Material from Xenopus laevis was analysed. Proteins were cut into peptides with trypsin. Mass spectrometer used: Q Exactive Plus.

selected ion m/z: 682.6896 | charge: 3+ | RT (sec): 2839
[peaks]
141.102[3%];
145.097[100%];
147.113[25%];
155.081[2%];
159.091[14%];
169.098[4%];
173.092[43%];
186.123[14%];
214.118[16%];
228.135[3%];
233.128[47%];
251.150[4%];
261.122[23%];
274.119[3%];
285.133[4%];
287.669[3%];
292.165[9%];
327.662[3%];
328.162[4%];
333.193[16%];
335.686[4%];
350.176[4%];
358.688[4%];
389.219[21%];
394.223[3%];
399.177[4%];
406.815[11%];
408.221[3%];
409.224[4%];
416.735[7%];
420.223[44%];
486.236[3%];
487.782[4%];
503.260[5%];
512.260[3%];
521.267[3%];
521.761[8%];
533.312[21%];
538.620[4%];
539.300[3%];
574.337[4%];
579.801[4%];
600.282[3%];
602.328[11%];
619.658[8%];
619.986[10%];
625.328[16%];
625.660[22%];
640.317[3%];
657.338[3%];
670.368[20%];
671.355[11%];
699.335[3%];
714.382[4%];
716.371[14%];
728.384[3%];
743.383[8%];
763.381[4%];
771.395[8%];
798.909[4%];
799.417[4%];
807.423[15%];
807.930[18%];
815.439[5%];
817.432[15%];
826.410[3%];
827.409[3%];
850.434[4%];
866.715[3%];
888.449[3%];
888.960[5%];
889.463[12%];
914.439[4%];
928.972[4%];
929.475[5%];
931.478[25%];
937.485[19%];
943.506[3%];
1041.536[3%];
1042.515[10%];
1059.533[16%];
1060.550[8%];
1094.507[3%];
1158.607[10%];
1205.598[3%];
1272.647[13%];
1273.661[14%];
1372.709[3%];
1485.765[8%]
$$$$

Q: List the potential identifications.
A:
#1 TAPYKNVNVQNFHISWK (confidence 99%)

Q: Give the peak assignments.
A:
internal-AP-CO	141.10
a(2)	145.10
y(1)	147.11
b(2)-H2O	155.08
immonium W	159.09
internal-AP	169.10
b(2)	173.09
internal-NV-CO	186.12
internal-NV	214.12
internal-VQ	228.14
internal-PY-CO	233.13
internal-HI	251.15
internal-PY	261.12
internal-SW	274.12
internal-FH	285.13
internal-YK	292.17
internal-NVN	328.16
y(2)	333.19
y(5)²⁺	335.69
internal-PYK	389.22
internal-NFH	399.18
y(6)²⁺	409.22
y(3)	420.22
internal-PYKN	503.26
internal-NFHI	512.26
y(8)-H2O²⁺	521.27
y(8)-NH3²⁺	521.76
y(4)	533.31
y(9)²⁺	579.80
internal-PYKNV	602.33
y(15)³⁺	625.33
y(15)³⁺ iso1	625.66
b(6)-H2O	657.34
y(5)	670.37
internal-PYKNVN	716.37
y(12)²⁺	743.38
y(13)-NH3²⁺	798.91
y(6)-H2O	799.42
y(13)²⁺	807.42
y(13)²⁺ iso1	807.93
y(6)	817.43
b(8)	888.45
y(14)²⁺	888.96
y(7)-NH3	914.44
y(15)-NH3²⁺	928.97
y(15)-NH3²⁺ iso1	929.48
y(7)	931.48
y(15)²⁺	937.49
y(8)-H2O	1041.54
y(8)-NH3	1042.52
y(8)	1059.53
y(9)	1158.61
y(10)	1272.65
y(10) iso1	1273.66
y(12)	1485.77